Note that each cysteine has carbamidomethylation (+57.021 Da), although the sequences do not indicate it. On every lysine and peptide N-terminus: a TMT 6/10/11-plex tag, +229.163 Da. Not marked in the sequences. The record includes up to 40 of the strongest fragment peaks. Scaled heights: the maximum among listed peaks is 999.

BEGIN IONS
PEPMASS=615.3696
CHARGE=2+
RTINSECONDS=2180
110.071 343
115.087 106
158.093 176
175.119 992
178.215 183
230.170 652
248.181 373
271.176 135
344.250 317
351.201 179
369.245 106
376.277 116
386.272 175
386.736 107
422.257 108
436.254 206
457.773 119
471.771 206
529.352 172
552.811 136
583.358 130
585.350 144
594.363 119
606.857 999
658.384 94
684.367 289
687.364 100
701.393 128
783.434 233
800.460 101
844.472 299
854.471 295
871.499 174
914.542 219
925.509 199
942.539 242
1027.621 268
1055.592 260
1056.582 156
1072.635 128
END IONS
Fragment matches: y1 175.119, y5 529.352, y6 658.384, y7 844.472, b1 386.272, b3 701.393, b4 800.460, b5 871.499, b5^2 436.254, b6 942.539, b6^2 471.771, y1-NH3 158.093, y2-NH3 271.176, b3-NH3 684.367, b4-NH3 783.434, b5-NH3 854.471, b6-NH3 925.509, a6 914.542, parent-NH3^2 606.857, whole tag 230.170
Plausible peptides:
1. RWEVAALR, confident, 99%
PTMs: only the fixed ones
Elemental formula: C53[13C]4H93N16[15N]O13
Calculated monoisotopic mass: 1228.7243 Da
Intensity explained: 63%
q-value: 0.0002
Protein match: Cytochrome b-c1 complex subunit 2, mitochondrial (Uqcrc2, Q9DB77)
Position in protein: 148-155
Neutral mass: 1228.725 Da

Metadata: Organism of origin: Mus musculus. Sample details: run type: fraction series; material: soleus muscle. The protease used was trypsin. Mass spectrometer LTQ Orbitrap Elite, fragmentation HCD.